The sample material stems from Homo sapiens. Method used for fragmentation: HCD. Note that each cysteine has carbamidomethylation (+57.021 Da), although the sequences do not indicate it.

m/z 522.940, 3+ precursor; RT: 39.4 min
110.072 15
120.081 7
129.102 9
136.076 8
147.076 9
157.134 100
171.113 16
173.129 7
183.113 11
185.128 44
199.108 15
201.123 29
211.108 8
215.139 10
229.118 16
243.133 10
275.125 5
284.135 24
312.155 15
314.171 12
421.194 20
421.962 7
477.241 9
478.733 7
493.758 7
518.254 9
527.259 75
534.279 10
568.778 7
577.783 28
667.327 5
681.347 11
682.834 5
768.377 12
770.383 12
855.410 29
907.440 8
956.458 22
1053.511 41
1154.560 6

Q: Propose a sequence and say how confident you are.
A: ALEVTPTSSFLHHQ
ID confidence: strong

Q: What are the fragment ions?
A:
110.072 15 imm. H
120.081 7 imm. F
129.102 9 ?
136.076 8 ?
147.076 9 y1
157.134 100 a2
171.113 16 internal TP-CO
173.129 7 internal VT-CO
183.113 11 internal VT-H2O
185.128 44 b2
199.108 15 internal TP
201.123 29 internal VT
211.108 8 internal EV-H2O
215.139 10 internal LE-CO
229.118 16 internal EV
243.133 10 internal LE
275.125 5 internal HH
284.135 24 y2
312.155 15 ?
314.171 12 b3
421.194 20 y3
421.962 7 ?
477.241 9 ?
478.733 7 y8++
493.758 7 ?
518.254 9 y9-H2O++
527.259 75 y9++
534.279 10 y4
568.778 7 y10-H2O++
577.783 28 y10++
667.327 5 ?
681.347 11 y5
682.834 5 y12-H2O++
768.377 12 y6
770.383 12 ?
855.410 29 y7
907.440 8 ?
956.458 22 y8
1053.511 41 y9
1154.560 6 y10

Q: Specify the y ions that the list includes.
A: y1, y2, y3, y4, y5, y6, y7, y8, y9 and y10.

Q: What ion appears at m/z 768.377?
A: m/z 768.377 is labelled y6, which refers to the last 6 residues (SFLHHQ), charge 1+.